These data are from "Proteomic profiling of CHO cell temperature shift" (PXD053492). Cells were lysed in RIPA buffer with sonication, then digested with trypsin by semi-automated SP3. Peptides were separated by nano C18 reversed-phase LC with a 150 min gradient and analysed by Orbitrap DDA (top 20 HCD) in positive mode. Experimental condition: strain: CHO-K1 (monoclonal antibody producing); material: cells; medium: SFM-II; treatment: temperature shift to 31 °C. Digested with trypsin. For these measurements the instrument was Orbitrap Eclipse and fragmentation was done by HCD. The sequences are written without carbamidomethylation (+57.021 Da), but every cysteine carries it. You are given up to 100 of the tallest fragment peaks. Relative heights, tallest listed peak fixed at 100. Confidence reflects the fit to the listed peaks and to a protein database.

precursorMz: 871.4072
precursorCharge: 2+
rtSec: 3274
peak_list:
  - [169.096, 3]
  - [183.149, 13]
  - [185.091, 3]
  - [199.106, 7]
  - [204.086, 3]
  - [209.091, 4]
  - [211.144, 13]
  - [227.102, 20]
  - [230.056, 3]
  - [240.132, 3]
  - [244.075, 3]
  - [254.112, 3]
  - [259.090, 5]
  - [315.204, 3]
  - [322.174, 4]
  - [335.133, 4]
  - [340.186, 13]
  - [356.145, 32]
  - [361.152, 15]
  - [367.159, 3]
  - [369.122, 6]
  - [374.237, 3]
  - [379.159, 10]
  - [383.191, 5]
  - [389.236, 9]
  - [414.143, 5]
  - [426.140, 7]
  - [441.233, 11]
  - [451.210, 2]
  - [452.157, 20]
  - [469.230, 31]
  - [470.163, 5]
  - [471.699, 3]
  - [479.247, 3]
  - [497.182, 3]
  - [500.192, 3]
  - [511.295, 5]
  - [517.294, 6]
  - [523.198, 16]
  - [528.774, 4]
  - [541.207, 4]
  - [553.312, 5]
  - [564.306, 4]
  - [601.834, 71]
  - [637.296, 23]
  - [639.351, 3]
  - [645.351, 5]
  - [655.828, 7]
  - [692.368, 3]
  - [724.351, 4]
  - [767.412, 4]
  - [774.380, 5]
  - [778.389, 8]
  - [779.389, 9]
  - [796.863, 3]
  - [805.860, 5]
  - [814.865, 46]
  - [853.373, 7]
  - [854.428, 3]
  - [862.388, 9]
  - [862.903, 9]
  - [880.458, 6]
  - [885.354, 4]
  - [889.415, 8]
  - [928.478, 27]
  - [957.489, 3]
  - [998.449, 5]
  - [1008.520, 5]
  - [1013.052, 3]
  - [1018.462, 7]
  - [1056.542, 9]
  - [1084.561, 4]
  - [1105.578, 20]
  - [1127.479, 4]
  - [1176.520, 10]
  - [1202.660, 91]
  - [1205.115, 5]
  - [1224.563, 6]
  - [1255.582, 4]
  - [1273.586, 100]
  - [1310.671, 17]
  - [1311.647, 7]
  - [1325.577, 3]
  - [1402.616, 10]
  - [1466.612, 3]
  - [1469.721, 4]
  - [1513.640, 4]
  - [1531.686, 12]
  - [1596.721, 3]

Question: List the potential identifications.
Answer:
1. LPEEPASEDEQQLEK	high

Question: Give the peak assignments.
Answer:
y3	389.236
y4	517.294
y5	645.351
y6	774.380
y7	889.415
y8	1018.462
y10	1176.520
y11	1273.586
y11++	637.296
y12	1402.616
y13	1531.686
y14++	814.865
b2	211.144
b3	340.186
b4	469.230
b7	724.351
b8	853.373
y11-H2O	1255.582
y13-H2O	1513.640
y14-H2O++	805.860
b3-H2O	322.174
b4-H2O	451.210
a2	183.149
a4	441.233
parent-H2O++	862.388
parent-NH3++	862.903
PEE internal	356.145

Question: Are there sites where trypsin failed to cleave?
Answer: None.

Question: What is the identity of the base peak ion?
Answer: m/z 1273.586 corresponds to y11, i.e. the last 11 residues (PASEDEQQLEK), charge 1+.

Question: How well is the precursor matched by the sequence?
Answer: Expected m/z 871.4100; deviation -3.2 ppm.